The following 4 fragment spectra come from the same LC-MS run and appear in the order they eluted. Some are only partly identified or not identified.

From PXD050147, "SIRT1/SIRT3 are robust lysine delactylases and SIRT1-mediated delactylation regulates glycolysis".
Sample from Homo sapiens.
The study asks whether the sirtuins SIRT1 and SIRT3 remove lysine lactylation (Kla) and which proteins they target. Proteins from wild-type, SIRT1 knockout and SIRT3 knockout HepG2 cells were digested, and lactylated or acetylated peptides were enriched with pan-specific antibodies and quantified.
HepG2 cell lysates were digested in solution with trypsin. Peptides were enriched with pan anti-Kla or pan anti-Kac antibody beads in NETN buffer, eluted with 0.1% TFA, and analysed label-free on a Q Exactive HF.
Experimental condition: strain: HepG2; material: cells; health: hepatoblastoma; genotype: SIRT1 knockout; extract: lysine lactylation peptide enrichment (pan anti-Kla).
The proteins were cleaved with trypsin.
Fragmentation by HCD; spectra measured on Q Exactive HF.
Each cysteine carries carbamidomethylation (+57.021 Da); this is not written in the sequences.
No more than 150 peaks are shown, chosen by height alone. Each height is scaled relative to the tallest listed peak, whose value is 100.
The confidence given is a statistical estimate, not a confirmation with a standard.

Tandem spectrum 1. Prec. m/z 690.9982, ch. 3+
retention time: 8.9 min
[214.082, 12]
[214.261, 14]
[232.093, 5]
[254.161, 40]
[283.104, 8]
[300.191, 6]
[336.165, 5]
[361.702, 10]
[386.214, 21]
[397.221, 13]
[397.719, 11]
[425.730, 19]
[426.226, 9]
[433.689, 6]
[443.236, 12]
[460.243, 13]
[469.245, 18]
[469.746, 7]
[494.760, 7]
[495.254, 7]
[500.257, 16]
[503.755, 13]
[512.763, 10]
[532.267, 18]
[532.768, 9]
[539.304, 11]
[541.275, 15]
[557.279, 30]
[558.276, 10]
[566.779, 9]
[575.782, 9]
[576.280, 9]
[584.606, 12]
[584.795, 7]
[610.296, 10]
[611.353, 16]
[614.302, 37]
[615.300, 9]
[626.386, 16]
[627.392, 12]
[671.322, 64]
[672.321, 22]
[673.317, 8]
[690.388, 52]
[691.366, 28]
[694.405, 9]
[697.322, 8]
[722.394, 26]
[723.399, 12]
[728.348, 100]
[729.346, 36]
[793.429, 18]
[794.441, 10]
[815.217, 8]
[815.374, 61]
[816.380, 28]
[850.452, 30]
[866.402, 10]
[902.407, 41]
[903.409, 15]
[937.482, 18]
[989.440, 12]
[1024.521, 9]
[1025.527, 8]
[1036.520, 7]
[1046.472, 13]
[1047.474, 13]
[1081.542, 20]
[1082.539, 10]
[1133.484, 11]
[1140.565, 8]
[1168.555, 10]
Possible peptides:
1. RPGPGGK[+72.0211]AGSSGSSSGGGGGGPGGR at M+1	probable, 90%
Molecular formula: C80H132N32O33
Bonds covered: 16 of 24
Marked peaks:
- 214.08: int(GSS-H2O)
- 232.09: int(GSS)
- 254.16: b2
- 336.17: y9^2
- 361.70: b7^2
- 386.21: y4
- 397.22: b8^2
- 397.72: b8^2 M+1
- 425.73: b9^2
- 443.24: y5
- 460.24: b10-H2O^2
- 469.25: b10^2
- 469.75: b10^2 M+1
- 500.26: y6
- 503.76: b11-H2O^2
- 512.76: b11^2
- 532.27: b12-H2O^2
- 532.77: b12-H2O^2 M+1
- 541.28: b12^2
- 557.28: y7
- 575.78: b13-H2O^2
- 576.28: b13-NH3^2
- 584.80: b13^2
- 614.30: y8
- 615.30: y8 M+1
- 671.32: y9
- 672.32: y9 M+1
- 722.39: b7
- 723.40: b7 M+1
- 728.35: y10
- 729.35: y10 M+1
- 793.43: b8
- 815.37: y11
- 816.38: y11 M+1
- 850.45: b9
- 902.41: y12
- 903.41: y12 M+1
- 937.48: b10
- 989.44: y13
- 1024.52: b11
- 1025.53: b11 M+1
- 1046.47: y14
- 1047.47: y14 M+1
- 1081.54: b12
- 1082.54: b12 M+1
- 1133.48: y15
- 1168.56: b13

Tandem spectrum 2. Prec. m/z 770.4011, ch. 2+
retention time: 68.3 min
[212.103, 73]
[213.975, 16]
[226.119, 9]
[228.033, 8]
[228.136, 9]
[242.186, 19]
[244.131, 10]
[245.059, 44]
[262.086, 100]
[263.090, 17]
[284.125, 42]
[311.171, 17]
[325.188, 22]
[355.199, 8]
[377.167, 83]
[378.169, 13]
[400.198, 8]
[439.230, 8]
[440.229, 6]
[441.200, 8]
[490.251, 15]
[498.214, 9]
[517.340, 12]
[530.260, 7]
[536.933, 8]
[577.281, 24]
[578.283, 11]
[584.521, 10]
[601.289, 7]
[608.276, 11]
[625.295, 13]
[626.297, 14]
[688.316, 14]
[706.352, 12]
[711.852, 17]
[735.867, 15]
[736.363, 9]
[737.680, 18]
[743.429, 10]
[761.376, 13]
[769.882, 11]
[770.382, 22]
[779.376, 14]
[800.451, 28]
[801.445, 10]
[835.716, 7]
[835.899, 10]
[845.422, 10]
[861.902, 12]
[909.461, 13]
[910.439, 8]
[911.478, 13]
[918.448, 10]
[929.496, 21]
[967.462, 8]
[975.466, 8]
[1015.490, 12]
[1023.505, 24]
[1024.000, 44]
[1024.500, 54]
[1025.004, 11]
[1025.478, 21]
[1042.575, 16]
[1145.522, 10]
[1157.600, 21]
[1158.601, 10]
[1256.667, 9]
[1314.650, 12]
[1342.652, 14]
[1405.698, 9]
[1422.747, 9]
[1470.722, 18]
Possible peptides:
1. GPEVDIEGPEGK[+72.0211]LK	likely, 65%
2. GPEVDIEGPEGKLK[+72.0211]	unlikely, 10%
The fragments leave the site open.
Marked peaks, assuming the first:
- 242.19: y2-H2O
- 284.13: b3
- 498.21: b5
- 517.34: y4
- 743.43: y6
- 800.45: y7
- 911.48: y8-H2O
- 929.50: y8
- 1042.58: y9
- 1157.60: y10
- 1158.60: y10 M+1
- 1256.67: y11

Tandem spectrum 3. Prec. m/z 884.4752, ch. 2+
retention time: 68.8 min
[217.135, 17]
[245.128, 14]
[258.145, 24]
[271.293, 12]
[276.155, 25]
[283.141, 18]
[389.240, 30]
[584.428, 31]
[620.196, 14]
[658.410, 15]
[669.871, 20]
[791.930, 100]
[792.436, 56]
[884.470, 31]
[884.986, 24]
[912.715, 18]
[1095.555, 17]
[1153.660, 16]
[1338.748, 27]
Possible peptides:
1. ANPFGGASHAK[+72.0211]GIVLEK	possible, 40%
Marked peaks:
- 217.14: int(PF-CO)
- 245.13: int(PF)
- 258.15: y2-H2O
- 276.16: y2
- 283.14: b3
- 389.24: y3
- 658.41: y6
- 669.87: y13^2
- 791.93: y15^2
- 792.44: y15^2 M+1
- 884.47: precursor^2
- 1153.66: y10
- 1338.75: y13

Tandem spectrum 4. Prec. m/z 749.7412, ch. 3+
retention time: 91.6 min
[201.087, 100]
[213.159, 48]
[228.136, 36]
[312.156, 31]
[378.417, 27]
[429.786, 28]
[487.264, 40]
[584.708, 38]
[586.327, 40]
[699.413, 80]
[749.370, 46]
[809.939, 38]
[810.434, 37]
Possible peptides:
1. AEVQK[+72.0211]LQMEAPHIIVGTPGR at M+1	possible, 40%
Marked peaks:
- 201.09: b2
- 213.16: int(IV)
- 487.26: y5
- 586.33: y6
- 699.41: y7
- 809.94: y15^2
- 810.43: y15^2 M+1